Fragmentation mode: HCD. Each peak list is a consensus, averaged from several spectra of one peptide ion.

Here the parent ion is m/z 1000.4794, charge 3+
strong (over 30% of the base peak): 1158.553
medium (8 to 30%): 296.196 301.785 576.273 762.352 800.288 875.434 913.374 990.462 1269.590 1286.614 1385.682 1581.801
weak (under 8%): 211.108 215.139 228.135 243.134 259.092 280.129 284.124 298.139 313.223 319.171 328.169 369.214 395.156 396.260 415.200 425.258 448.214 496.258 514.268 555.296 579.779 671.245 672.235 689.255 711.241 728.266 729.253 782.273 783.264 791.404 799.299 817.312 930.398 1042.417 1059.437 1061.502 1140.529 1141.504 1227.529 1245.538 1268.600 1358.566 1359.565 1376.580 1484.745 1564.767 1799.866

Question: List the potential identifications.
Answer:
- EEMNNAGAIEVLM[+15.9949]PVVQPADLWQESGR - 99%

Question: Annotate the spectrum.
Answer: [(215.139, "internal IE-CO"), (228.135, "internal VQ"), (243.134, "internal IE"), (259.092, "b2+"), (280.129, "y5-NH3++"), (284.124, "internal PAD"), (296.196, "internal PVV"), (319.171, "y3+"), (415.200, "internal DLW"), (448.214, "y4+"), (576.273, "y5+"), (579.779, "y10++"), (671.245, "b6-H2O+"), (672.235, "b6-NH3+"), (689.255, "b6+"), (728.266, "b7-H2O+"), (729.253, "b7-NH3+"), (762.352, "y6+"), (791.404, "y14++"), (799.299, "b8-H2O+"), (800.288, "b8-NH3+"), (817.312, "b8+"), (875.434, "y7+"), (913.374, "b9-NH3+"), (930.398, "b9+"), (990.462, "y8+"), (1042.417, "b10-NH3+"), (1059.437, "b10+"), (1061.502, "y9+"), (1268.600, "y11-H2O+"), (1269.590, "y11-NH3+"), (1286.614, "y11+"), (1385.682, "y12+"), (1484.745, "y13+"), (1564.767, "y14-NH3+"), (1581.801, "y14+")]

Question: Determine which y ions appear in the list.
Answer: y3, y4, y5, y6, y7, y8, y9, y10, y11, y12, y13 and y14.

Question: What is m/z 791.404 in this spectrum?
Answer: mz=791.404; ion=y14++; description=the last 14 residues (PVVQPADLWQESGR), charge 2+